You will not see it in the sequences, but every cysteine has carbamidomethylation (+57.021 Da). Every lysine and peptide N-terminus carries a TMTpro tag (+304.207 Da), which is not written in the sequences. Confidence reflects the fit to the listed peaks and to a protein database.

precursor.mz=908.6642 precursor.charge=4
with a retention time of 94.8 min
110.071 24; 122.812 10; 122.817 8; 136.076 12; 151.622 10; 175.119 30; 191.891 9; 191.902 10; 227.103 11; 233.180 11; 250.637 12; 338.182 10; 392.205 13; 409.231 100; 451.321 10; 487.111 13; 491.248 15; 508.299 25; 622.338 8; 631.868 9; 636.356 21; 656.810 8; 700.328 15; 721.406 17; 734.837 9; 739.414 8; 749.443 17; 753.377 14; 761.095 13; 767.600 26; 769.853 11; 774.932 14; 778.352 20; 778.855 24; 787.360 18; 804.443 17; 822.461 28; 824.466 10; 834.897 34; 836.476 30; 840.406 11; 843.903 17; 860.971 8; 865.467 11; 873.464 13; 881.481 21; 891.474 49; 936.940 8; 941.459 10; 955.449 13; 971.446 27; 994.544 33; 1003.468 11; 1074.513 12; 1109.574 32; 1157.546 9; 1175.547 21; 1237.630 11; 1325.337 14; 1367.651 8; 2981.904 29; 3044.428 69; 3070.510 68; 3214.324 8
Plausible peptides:
1. GFEDSYATHSSSLWS(ph)PEEQDGTSLQVPHR | 0.75
2. GFEDSYATHSS(ph)SLWSPEEQDGTSLQVPHR | 0.20
Too few site-determining ions to place the modification firmly.
Organism: Mus musculus
Neutral mass: 3630.628 Da
Identified fragments (best match):
m/z 110.071: imm. H
m/z 136.076: imm. Y
m/z 175.119: y1
m/z 227.103: int PE
m/z 392.205: y3-NH3
m/z 409.231: y3
m/z 508.299: y4
m/z 636.356: y5
m/z 656.810: b9++
m/z 700.328: b10++
m/z 734.837: b11-H2O++
m/z 749.443: y6
m/z 753.377: b4
m/z 778.352: b12-H2O++
m/z 778.855: b12-H2O++ M+1
m/z 787.360: b12++
m/z 834.897: b13-H2O++
m/z 836.476: y7
m/z 840.406: b5
m/z 843.903: b13++
m/z 936.940: b14++
m/z 971.446: b15-H3PO4++
m/z 994.544: y9
m/z 1003.468: b6
m/z 1074.513: b7
m/z 1109.574: y10
m/z 1157.546: b8-H2O
m/z 1175.547: b8
m/z 1237.630: y11

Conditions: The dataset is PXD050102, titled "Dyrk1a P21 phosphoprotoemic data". Sample: Mus musculus. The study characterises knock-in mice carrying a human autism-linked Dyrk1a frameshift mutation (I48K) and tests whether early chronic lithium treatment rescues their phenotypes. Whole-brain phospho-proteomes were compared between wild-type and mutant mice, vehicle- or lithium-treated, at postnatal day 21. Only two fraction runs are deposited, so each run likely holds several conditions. Conditions of this sample: material: whole brain; time: postnatal day 21; extract: phosphopeptide immunoaffinity enrichment. Enzyme used for proteolysis: trypsin. How were the spectra acquired? On Orbitrap Fusion, using HCD.